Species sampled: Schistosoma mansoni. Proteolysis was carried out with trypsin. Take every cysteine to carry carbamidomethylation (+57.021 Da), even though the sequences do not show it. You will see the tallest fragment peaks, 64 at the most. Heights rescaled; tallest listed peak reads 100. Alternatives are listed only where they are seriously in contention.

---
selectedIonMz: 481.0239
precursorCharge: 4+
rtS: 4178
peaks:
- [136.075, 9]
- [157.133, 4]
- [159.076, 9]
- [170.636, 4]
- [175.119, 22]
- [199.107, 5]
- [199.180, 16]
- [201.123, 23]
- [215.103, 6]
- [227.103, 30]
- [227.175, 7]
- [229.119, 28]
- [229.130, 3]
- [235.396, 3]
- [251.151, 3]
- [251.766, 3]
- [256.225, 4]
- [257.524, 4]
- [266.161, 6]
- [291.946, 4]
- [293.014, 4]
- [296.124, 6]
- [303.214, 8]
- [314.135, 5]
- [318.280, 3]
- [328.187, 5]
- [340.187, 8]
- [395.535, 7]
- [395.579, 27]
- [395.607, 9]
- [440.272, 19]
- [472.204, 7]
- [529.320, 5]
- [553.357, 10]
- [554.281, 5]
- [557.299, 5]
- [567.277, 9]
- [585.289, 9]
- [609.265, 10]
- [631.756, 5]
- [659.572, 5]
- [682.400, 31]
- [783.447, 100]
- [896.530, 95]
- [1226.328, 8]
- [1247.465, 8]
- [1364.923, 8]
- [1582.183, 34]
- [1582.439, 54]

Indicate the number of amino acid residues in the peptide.
17 residues in total.

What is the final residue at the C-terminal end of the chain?
Arginine (R).

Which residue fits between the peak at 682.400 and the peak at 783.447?
The match is threonine (T): gap 101.047, residue mass 101.048.

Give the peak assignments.
y1 +R: 175.12
y2 +K: 303.21
y3 +H: 440.27
y4 +L: 553.36
y5 +E: 682.40
y6 +T: 783.45
y7 +L: 896.53
b2 +SA: 159.08
b5 +SPE: 472.20
b6 +L: 585.29
b6-H2O: 567.28
PE-CO internal: 199.11
LI-CO internal: 199.18
DL-CO internal: 201.12
VD internal: 215.10
PE internal: 227.10
LI internal: 227.18
DL internal: 229.12
LH internal: 251.15
HK internal: 266.16
SPE-H2O internal: 296.12
SPE internal: 314.14
LVD internal: 328.19
PEL internal: 340.19
PELVD internal: 554.28

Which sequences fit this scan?
1. SASPELVDLILTELHKR [99%]

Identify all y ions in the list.
y1, y2, y3, y4, y5, y6 and y7.